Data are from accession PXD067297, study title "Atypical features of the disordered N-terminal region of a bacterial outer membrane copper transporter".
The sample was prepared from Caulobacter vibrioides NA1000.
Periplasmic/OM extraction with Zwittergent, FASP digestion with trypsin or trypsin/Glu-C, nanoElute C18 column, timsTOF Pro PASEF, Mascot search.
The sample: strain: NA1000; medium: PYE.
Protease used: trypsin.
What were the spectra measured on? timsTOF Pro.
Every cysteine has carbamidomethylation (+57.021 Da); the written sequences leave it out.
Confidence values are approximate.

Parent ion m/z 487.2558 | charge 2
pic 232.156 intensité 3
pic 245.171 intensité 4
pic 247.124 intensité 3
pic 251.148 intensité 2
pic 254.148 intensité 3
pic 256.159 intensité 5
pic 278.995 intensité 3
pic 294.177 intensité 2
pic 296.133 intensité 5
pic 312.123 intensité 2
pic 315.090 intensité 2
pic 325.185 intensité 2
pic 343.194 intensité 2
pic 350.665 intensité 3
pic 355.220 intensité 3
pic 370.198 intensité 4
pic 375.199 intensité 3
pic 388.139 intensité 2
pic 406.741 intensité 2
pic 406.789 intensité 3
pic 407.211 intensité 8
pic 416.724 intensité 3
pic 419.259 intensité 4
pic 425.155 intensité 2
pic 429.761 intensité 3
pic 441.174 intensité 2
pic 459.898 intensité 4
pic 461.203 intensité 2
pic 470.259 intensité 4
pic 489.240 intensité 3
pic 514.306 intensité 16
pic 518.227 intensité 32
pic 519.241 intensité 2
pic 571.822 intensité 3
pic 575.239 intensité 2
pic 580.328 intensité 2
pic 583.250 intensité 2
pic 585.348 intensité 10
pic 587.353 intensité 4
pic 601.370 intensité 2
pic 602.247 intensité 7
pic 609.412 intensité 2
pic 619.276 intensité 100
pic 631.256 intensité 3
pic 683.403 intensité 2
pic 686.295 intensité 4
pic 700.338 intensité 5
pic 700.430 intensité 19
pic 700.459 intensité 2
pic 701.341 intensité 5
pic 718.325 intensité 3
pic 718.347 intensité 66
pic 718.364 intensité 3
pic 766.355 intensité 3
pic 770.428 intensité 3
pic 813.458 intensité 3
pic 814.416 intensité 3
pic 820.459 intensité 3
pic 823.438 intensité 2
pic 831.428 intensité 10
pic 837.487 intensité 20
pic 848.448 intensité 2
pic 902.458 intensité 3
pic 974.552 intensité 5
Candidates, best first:
1. AALVTGNDGR	almost certain, 99%
Chemical formula: C39H68N14O15 | Precursor mass error: -1.9 ppm | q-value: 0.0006 | Source protein: Penicillin-binding protein 1A (pbpY, A0A0H3C958) | Organism: Caulobacter vibrioides | Order not shown by the fragments: N7-R10
Peak assignments: 461.203 y4 | 518.227 y5 | 619.276 y6 | 718.347 y7 | 831.428 y8 | 902.458 y9 | 256.159 b3 | 602.247 y6-NH3 | 700.338 y7-H2O | 350.665 y7-H2O++ | 814.416 y8-NH3 | 407.211 y8-H2O++